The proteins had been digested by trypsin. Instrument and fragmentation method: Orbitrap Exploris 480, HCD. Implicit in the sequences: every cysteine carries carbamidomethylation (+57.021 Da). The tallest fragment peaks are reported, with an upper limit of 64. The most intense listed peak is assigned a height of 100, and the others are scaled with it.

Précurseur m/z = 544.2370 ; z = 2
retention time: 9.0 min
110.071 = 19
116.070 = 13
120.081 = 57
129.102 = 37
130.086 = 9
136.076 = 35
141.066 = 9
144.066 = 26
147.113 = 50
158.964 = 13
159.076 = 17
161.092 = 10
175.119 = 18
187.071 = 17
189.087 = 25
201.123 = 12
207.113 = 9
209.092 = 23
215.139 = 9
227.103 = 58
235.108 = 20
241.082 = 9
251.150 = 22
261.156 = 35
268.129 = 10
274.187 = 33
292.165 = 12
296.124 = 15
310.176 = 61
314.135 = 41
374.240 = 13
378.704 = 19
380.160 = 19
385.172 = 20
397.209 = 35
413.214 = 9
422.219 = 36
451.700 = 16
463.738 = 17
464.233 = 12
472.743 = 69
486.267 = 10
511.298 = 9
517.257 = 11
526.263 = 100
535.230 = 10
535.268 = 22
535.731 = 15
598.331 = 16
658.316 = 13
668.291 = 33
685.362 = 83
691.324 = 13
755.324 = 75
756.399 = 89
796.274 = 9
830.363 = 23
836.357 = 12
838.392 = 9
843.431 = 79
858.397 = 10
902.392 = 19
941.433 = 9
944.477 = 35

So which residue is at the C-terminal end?
Residue: arginine (R).

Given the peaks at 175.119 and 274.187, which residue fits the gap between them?
Spacing 99.068 -> valine (V), residue mass 99.068.

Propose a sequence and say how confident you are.
- QEGDDGPDVR | 0.99

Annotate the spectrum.
y1+ (175.119), y2+ (274.187), y4+ (486.267), y6+ (658.316), y8+ (830.363), y5-NH3+ (526.263), b2-NH3+ (241.082), b8-H2O+ (796.274), p-H2O++ (535.230)

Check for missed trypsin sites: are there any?
None.